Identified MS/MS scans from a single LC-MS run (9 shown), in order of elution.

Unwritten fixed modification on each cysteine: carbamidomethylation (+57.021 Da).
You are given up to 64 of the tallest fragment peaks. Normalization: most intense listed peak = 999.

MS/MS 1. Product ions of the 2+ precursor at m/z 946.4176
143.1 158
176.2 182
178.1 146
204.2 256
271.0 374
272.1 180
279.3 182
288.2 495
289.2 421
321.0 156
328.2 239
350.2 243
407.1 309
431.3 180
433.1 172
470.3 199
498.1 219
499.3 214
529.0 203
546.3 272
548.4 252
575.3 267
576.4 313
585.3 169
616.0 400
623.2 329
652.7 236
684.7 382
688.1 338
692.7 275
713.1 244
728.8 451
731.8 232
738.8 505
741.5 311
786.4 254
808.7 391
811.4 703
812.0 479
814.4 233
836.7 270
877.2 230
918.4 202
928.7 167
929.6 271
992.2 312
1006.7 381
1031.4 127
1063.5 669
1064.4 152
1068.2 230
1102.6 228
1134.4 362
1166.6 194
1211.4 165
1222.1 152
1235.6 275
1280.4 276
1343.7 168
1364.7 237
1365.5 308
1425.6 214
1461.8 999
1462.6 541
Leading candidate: AAQCPETAGACQVDQTGK (prob. 99%)
PTMs: only the fixed ones
Elemental formula: C74H122N24O30S2
Precursor mass error: +0.3 ppm
Matched intensity: 32%
Cleavages seen: 11 of 17
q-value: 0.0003
Fragment ions: y2+ +GK = 204.2, y4+ +QT = 433.1, y5+ +D = 548.4, y9+ = 1006.7, y10+ +G = 1063.5, y11+ +A = 1134.4, y12+ +T = 1235.6, y13+ +E = 1364.7, y14+ +P = 1461.8, b2+ +AA = 143.1, b3+ +Q = 271.0, b4+ +C = 431.3, y8-NH3+ = 918.4, b8-H2O+ or y15++ = 811.4, y10+ isotope = 1064.4, y14+ isotope = 1462.6

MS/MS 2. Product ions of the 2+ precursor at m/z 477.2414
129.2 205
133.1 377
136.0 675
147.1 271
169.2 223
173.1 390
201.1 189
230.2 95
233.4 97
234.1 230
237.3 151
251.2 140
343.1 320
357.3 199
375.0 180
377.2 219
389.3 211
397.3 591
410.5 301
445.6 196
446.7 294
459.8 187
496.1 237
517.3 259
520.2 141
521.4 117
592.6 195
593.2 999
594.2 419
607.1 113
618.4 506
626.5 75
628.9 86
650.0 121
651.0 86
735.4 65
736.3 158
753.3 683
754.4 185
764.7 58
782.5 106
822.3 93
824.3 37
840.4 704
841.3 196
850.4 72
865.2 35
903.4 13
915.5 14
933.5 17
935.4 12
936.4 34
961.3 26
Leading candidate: LSCPVYSK (prob. 99%)
PTMs: only the fixed ones
Elemental formula: C42H68N10O13S
Precursor mass error: -0.6 ppm
Matched intensity: 56%
Cleavages seen: 7 of 7
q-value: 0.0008
Fragment ions: y1+ +K = 147.1, y2+ +S = 234.1, y3+ +Y = 397.3, y4+ +V = 496.1, y5+ +P = 593.2, y6+ +C = 753.3, y6++ = 377.2, y7+ +S = 840.4, b2+ +LS = 201.1, y6-H2O+ = 735.4, y6-NH3+ = 736.3, b3-H2O+ = 343.1, a2+ = 173.1, Imm-Y = 136.0, y5+ isotope = 594.2, y6+ isotope = 754.4, y7+ isotope = 841.3

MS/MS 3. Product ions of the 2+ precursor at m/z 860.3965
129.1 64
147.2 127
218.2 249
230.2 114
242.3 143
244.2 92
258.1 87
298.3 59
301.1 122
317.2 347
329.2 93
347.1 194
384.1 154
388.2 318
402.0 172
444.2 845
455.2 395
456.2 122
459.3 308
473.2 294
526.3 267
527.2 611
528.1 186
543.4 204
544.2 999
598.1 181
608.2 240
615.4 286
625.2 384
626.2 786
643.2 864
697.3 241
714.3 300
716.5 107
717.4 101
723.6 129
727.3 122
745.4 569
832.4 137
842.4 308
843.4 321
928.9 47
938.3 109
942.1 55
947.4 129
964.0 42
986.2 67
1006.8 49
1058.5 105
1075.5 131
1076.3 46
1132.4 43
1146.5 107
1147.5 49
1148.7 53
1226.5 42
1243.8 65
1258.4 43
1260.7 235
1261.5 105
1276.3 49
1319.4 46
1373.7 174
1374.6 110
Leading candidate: MSQLNAQDDSSVPEAK (prob. 99%)
PTMs: none
Elemental formula: C69H114N20O29S
Precursor mass error: +0.2 ppm
Matched intensity: 30%
Cleavages seen: 11 of 15
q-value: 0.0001
Fragment ions: y1+ +K = 147.2, y2+ +A = 218.2, y4+ +PE = 444.2, y5+ +V = 543.4, y7+ +SS = 717.4, y8+ +D = 832.4, y9+ +D = 947.4, y10+ +Q = 1075.5, y11+ +A = 1146.5, y12+ +N = 1260.7, y13+ +L = 1373.7, y1-H2O+ = 129.1, y5-NH3+ = 526.3, y10-NH3+ = 1058.5, a7+ = 745.4, b3-H2O+ or y3-H2O+ = 329.2, b3+ or y3+ = 347.1, y10+ isotope = 1076.3, y11+ isotope = 1147.5, y12+ isotope = 1261.5, y13+ isotope = 1374.6

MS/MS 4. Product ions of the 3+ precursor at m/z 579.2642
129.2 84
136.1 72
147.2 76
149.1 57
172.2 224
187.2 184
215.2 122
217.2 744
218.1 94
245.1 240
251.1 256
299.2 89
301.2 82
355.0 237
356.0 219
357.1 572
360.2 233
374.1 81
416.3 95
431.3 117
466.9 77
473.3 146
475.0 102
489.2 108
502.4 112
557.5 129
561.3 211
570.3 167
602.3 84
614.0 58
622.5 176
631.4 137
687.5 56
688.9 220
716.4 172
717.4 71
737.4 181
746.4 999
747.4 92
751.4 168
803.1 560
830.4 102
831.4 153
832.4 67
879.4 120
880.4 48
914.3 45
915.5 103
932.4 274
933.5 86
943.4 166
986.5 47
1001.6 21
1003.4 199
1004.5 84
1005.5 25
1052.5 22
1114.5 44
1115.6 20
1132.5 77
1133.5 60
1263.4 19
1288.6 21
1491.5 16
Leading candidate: MLDDEEATDNELRGK (prob. 99%)
PTMs: none
Elemental formula: C69H114N20O30S
Precursor mass error: -1.3 ppm
Matched intensity: 60%
Cleavages seen: 11 of 14
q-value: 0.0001
Fragment ions: y1+ +K = 147.2, y4+ +LRG = 473.3, y5+ +E = 602.3, y6+ +N = 716.4, y7+ +D = 831.4, y7++ = 416.3, y8+ +T = 932.4, y8++ = 466.9, y9+ +A = 1003.4, y9++ = 502.4, y10+ +E = 1132.5, y11++ +E = 631.4, y13+ +DD = 1491.5, y13++ = 746.4, y14++ +L = 803.1, b2+ +ML = 245.1, b11+ = 1263.4, y1-H2O+ = 129.2, y2-NH3+ = 187.2, y8-NH3+ = 915.5, y9-NH3+ = 986.5, y10-H2O+ = 1114.5, y11-H2O++ = 622.5, y13-H2O++ = 737.4, a2+ = 217.2, b3+ or y3+ = 360.2, b12++ or y12++ = 688.9, y6+ isotope = 717.4, y7+ isotope = 832.4, y8+ isotope = 933.5, y9+ isotope = 1004.5, y10-H2O+ isotope = 1115.6, y10+ isotope = 1133.5

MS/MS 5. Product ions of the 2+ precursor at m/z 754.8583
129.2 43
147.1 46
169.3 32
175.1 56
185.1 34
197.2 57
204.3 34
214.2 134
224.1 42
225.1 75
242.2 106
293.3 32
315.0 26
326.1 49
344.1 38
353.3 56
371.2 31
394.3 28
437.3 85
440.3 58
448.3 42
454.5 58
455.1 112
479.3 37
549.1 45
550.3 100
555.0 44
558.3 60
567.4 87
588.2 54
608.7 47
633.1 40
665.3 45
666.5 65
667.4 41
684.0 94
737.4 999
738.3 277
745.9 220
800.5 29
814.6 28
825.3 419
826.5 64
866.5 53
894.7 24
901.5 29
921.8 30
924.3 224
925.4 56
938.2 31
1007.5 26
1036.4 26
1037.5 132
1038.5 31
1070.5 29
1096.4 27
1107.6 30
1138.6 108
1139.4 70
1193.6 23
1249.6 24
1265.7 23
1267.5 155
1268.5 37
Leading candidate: QLETLVSPSCSCK (prob. 99%)
PTMs: only the fixed ones
Elemental formula: C61H105N17O23S2
Precursor mass error: +0.7 ppm
Matched intensity: 50%
Cleavages seen: 8 of 12
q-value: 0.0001
Fragment ions: y1+ +K = 147.1, y3+ +SC = 394.3, y6+ +PSC = 738.3, y7+ +S = 825.3, y8+ +V = 924.3, y9+ +L = 1037.5, y10+ +T = 1138.6, y11+ +E = 1267.5, b2+ +QL = 242.2, b3+ +E = 371.2, y1-H2O+ = 129.2, y11-H2O+ = 1249.6, b2-H2O+ = 224.1, b2-NH3+ = 225.1, b3-H2O+ = 353.3, b4-NH3+ = 455.1, b5-H2O+ = 567.4, b6-H2O+ = 666.5, a2+ = 214.2, precursor-H2O++ = 745.9, y7+ isotope = 826.5, y8+ isotope = 925.4, y9+ isotope = 1038.5, y10+ isotope = 1139.4, y11+ isotope = 1268.5

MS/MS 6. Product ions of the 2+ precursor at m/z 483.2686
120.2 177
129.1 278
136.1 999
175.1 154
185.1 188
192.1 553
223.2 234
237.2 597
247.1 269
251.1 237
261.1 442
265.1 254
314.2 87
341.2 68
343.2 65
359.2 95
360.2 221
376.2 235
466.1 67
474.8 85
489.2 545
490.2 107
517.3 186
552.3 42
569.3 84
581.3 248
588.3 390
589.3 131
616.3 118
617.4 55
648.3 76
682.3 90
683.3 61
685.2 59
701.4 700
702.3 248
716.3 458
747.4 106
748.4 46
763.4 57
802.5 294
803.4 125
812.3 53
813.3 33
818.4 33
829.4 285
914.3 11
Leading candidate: YTLVLDNK (prob. 99%)
PTMs: none
Elemental formula: C44H72N10O14
Precursor mass error: -0.3 ppm
Matched intensity: 50%
Cleavages seen: 6 of 7
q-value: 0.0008
Fragment ions: y2+ +NK = 261.1, y3+ +D = 376.2, y4+ +L = 489.2, y5+ +V = 588.3, y6+ +L = 701.4, y7+ +T = 802.5, b2+ +YT = 265.1, y1-H2O+ = 129.1, y3-NH3+ = 359.2, b2-H2O+ = 247.1, b3-H2O+ = 360.2, a2+ = 237.2, y4+ isotope = 490.2, y5+ isotope = 589.3, y6+ isotope = 702.3, y7+ isotope = 803.4

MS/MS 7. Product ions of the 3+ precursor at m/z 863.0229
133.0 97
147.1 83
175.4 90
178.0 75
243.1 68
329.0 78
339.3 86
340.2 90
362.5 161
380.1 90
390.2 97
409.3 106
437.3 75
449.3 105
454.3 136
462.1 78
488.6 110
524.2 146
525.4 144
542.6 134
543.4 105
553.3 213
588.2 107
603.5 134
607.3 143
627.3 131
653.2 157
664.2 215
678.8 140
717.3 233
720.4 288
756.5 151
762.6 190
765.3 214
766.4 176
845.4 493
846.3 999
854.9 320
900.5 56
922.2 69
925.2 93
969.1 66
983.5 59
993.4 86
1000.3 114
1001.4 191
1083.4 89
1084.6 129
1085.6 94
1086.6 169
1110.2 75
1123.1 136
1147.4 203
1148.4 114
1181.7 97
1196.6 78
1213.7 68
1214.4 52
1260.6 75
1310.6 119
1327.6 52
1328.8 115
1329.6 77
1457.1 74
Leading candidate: RCEFTACCQNIM[Oxidation]EYGM[Oxidation]ETVR (prob. 90%)
PTMs: oxidation on M12 and oxidation on M16
Elemental formula: C103H163N31O37S5
Precursor mass error: +1.5 ppm
Matched intensity: 19%
Cleavages seen: 8 of 19
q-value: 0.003
Fragment ions: y1+ +R = 175.4, y8+ = 1000.3, y9+ +M[Oxidation] = 1147.4, y10+ +I = 1260.6, b6+ = 765.3, b7+ +C = 925.2, b9+ +CQ = 1213.7, b9++ = 607.3, b10+ +N = 1327.6, b10++ = 664.2, b15++ = 969.1, y8-NH3+ = 983.5, y11-H2O++ = 678.8, b9-NH3+ = 1196.6, y9+ isotope = 1148.4

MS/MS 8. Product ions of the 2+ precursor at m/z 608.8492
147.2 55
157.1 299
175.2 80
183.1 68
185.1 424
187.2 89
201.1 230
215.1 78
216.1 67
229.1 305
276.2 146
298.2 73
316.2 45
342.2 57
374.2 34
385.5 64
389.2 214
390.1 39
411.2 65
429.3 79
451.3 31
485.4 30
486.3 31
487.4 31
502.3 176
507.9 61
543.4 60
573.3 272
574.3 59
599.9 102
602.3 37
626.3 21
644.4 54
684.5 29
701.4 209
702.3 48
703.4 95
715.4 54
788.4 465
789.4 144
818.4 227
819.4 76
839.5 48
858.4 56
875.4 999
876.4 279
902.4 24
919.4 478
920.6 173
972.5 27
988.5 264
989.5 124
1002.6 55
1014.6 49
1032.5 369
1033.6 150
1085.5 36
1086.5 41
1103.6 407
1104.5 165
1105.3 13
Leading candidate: LDISSQAIITR (prob. 99%)
PTMs: none
Elemental formula: C52H93N15O18
Precursor mass error: +1.3 ppm
Matched intensity: 65%
Cleavages seen: 10 of 10
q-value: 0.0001
Fragment ions: y1+ +R = 175.2, y2+ +T = 276.2, y3+ +I = 389.2, y4+ +I = 502.3, y5+ +A = 573.3, y6+ +Q = 701.4, y7+ +S = 788.4, y8+ +S = 875.4, y9+ +I = 988.5, y10+ +D = 1103.6, b2+ +LD = 229.1, b3+ +I = 342.2, b4+ +S = 429.3, b6+ +SQ = 644.4, b7+ +A = 715.4, y1-H2O+ = 157.1, y6-NH3+ = 684.5, y8-NH3+ = 858.4, y10-H2O+ = 1085.5, y10-NH3+ = 1086.5, b4-H2O+ = 411.2, b6-H2O+ = 626.3, a2+ = 201.1, a10+ = 1014.6, precursor-H2O++ = 599.9, y3+ isotope = 390.1, y5+ isotope = 574.3, y6+ isotope = 702.3, y7+ isotope = 789.4, y8+ isotope = 876.4, y9+ isotope = 989.5, y10+ isotope = 1104.5

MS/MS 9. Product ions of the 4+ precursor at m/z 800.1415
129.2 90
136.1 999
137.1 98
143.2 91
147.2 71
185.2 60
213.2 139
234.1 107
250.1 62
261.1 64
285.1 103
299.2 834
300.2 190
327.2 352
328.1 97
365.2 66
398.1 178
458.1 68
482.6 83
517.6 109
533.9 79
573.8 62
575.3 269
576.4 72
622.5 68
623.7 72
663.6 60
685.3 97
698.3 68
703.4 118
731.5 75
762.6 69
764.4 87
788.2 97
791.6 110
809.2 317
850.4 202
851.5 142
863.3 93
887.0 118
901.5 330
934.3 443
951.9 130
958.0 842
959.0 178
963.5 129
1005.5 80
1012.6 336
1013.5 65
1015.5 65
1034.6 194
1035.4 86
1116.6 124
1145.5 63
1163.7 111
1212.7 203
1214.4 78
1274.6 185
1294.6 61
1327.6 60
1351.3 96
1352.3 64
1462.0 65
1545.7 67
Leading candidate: YYAVNYPLRDGIDDESYEAIFKPIMSK (prob. 99%)
PTMs: none
Elemental formula: C147H217N33O45S
Precursor mass error: -1.8 ppm
Matched intensity: 67%
Cleavages seen: 16 of 26
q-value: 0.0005
Fragment ions: y1+ +K = 147.2, y2+ +S = 234.1, y3+ +M = 365.2, y5+ +PI = 575.3, y6+ +K = 703.4, y7+ +F = 850.4, y8+ +I = 963.5, y8++ = 482.6, y9+ +A = 1034.6, y10+ +E = 1163.7, y15++ = 887.0, y21++ = 1212.7, y21+++ = 809.2, y22+++ +Y = 863.3, y23++ +N = 1351.3, y24+++ +V = 934.3, y25+++ +A = 958.0, y26+++ +Y = 1012.6, b2+ +YY = 327.2, b3+ +A = 398.1, a2+ = 299.2, y23+++ or b23-H2O+++ = 901.5, Imm-Y = 136.1, y5+ isotope = 576.4, y7+ isotope = 851.5, y9+ isotope = 1035.4

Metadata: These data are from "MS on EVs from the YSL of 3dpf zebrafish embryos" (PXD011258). This one is from Danio rerio. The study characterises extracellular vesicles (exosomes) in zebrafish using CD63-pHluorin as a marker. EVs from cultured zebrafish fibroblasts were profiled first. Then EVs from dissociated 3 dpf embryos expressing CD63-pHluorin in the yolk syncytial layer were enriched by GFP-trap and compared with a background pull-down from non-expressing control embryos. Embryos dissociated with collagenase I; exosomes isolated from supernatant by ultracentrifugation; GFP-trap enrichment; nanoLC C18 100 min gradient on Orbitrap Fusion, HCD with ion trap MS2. Sample conditions: material: extracellular vesicles. The protein sample was treated with trypsin for digestion. Fragmentation by HCD; spectra measured on LTQ Orbitrap. Fragments were measured at unit resolution, so match them within 0.5 m/z.